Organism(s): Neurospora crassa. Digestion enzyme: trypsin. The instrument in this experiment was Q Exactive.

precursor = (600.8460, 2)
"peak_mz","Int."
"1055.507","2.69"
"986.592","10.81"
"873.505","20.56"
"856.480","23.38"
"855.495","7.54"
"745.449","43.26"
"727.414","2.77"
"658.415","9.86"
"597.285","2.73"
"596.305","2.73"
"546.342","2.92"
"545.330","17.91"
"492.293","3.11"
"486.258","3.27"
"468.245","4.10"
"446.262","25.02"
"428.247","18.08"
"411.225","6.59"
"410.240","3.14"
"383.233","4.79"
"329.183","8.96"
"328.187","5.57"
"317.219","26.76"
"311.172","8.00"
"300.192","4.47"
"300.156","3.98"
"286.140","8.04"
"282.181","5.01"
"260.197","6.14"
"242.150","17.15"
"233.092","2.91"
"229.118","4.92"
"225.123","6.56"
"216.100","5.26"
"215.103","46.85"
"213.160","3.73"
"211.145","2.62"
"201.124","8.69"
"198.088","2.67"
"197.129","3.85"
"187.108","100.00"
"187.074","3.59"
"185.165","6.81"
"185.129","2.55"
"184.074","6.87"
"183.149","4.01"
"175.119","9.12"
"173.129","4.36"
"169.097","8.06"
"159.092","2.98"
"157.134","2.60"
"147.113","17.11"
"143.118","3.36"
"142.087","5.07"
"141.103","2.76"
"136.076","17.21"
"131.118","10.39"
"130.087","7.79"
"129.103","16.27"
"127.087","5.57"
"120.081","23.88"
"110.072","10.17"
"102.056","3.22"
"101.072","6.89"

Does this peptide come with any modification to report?
Negative.

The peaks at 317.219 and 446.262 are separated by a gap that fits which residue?
The gap is 129.043, which matches glutamate (E), residue mass 129.043.

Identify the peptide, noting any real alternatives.
DVIQSLVEGLK [0.99]

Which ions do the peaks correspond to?
147.113: y1
260.197: y2
317.219: y3
446.262: y4
545.330: y5
658.415: y6
745.449: y7
873.505: y8
986.592: y9
215.103: b2
328.187: b3
129.103: y1-H2O
130.087: y1-NH3
428.247: y4-H2O
855.495: y8-H2O
856.480: y8-NH3
187.108: a2
300.192: a3
173.129: SL-CO internal
185.165: VI-CO internal
198.088: QS-H2O internal
201.124: SL internal
213.160: VI internal
216.100: QS internal
229.118: VE internal
242.150: IQ internal
286.140: VEG internal
300.156: EGL internal
311.172: IQS-H2O internal
329.183: IQS internal
101.072: immonium Q
102.056: immonium E

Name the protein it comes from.
Putative cryptochrome DASH, mitochondrial (cry, Q7SI68), residues 111 to 121.

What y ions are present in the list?
y1, y2, y3, y4, y5, y6, y7, y8 and y9.

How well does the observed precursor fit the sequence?
Theory gives m/z 600.8454; the error is then +1.1 ppm.